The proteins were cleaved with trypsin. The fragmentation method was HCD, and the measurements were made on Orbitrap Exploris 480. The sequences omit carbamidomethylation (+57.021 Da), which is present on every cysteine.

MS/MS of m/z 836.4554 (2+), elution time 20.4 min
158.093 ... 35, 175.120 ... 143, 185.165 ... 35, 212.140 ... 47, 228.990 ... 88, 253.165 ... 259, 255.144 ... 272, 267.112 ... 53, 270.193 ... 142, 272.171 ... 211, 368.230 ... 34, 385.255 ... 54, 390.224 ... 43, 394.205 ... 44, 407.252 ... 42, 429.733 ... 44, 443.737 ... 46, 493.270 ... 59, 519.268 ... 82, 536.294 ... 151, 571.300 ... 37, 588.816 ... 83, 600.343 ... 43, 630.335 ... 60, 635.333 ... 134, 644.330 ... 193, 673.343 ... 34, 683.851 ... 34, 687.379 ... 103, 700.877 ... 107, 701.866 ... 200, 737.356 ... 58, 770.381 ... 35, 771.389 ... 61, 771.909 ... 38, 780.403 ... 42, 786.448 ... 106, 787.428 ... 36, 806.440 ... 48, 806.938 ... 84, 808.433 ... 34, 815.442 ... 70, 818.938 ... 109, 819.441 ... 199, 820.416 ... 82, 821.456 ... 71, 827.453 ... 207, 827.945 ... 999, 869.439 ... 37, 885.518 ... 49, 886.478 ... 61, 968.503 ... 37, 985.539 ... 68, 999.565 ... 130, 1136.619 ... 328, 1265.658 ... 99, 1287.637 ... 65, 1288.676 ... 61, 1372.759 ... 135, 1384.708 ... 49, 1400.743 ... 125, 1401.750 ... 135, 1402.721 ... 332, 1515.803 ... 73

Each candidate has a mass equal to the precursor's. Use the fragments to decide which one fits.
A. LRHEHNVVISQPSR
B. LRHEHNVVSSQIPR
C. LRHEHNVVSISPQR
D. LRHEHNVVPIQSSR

Candidate B: LRHEHNVVSSQIPR. Matching b and y ions: 17 for A, 22 for B, 18 for C and 17 for D.

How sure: almost certain
Assigned peaks: 827.945 precursor-NH3++; 1402.721 y12+; 1136.619 y10+; 255.144 y2-NH3+; 253.165 b2-NH3+; 272.171 y2+; 827.453 precursor-H2O++; 701.866 y12++; 644.330 b11++; 536.294 b4+; 175.120 y1+; 270.193 b2+; 1401.750 b12+ iso1; 635.333 b11-H2O++; 999.565 y9+; 1400.743 b12+; 700.877 b12++; 786.448 y7+; 687.379 y6+; 1265.658 y11+; 519.268 b4-NH3+; 985.539 b8+; 886.478 b7+; 493.270 b8++; 385.255 y3+; 267.112 int. HE; 1384.708 y12-H2O+; 885.518 y8+; 443.737 b7++; 390.224 b3-NH3+; 600.343 y5+; 407.252 b3+; 571.300 b10-H2O++; 968.503 b8-NH3+; 869.439 b7-NH3+; 158.093 y1-NH3+; 770.381 b6-NH3+; 368.230 y3-NH3+